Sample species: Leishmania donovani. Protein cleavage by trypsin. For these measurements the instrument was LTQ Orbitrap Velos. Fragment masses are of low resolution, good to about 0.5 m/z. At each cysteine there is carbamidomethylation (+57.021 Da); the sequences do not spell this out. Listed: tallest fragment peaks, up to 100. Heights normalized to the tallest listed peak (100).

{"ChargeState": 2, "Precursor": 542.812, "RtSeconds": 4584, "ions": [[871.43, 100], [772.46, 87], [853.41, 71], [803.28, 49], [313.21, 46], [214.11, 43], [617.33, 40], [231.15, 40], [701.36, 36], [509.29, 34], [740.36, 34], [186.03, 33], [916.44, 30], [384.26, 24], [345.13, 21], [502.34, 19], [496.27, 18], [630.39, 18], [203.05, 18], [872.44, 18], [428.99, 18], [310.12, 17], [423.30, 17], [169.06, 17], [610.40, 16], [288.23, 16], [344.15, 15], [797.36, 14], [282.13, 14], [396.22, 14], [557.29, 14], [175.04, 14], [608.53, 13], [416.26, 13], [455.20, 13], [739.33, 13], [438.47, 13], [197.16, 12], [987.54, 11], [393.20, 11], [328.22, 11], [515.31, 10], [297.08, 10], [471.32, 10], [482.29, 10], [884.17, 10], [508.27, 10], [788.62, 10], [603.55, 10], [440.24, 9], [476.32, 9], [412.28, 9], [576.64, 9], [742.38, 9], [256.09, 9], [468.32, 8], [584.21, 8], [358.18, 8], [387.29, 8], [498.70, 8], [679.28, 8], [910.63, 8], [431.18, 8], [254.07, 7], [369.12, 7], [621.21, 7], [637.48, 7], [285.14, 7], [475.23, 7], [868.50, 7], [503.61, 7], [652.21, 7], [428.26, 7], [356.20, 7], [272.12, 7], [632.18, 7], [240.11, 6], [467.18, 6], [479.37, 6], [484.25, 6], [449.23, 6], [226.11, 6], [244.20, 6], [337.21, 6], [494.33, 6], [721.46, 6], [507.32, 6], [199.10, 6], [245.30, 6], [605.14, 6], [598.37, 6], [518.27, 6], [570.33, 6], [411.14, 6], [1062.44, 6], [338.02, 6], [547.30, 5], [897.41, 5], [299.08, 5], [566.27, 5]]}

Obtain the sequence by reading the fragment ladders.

Precursor at m/z 542.812 and 2+, hence neutral mass 1083.609 Da.

Series: y; read from: C-terminus; start: water plus a proton (19.018):
y1 175.04: +156.02 = R
y2 288.23: +113.19 = L/I
y3 387.29: +99.06 = V
y4 515.31: +128.02 = K/Q
y5 630.39: +115.08 = D
y6 701.36: +70.97 = A
y7 772.46: +71.10 = A
y8 871.43: +98.97 = V
MH+ - last y ion: 213.19 = a gap, perhaps G + R, or N + V

b series | from N-terminus | start H+ (1.007):
b2 214.11: +213.10 = a gap, perhaps G + R, or N + V
b3 313.21: +99.10 = V
b4 384.26: +71.05 = A
b5 455.20: +70.94 = A
b6 570.33: +115.13 = D
b8 797.36: +227.03 = a gap, perhaps A + R, or K/Q + V, or L/I + N
b9 910.63: +113.27 = L/I
Difference between MH+ less water and the last b ion: 155.98 = R

From these steps alone: <gap 213.10>VAAD(K/Q)VLR. Mass does not tell L from I, so L stands for either.

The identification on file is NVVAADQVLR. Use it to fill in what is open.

213.10 Da is NV, whose residues add up to 213.111.
Its calculated mass is 1083.604 Da, and the precursor gives 1083.609.

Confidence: 0.99
Matched peaks:
175.04 → y1
186.03 → a2
197.16 → b2-NH3
214.11 → b2
285.14 → a3
288.23 → y2
313.21 → b3
356.20 → a4
384.26 → b4
387.29 → y3
455.20 → b5
515.31 → y4
570.33 → b6
630.39 → y5
701.36 → y6
772.46 → y7
797.36 → b8
871.43 → y8
872.44 → y8 isotope
910.63 → b9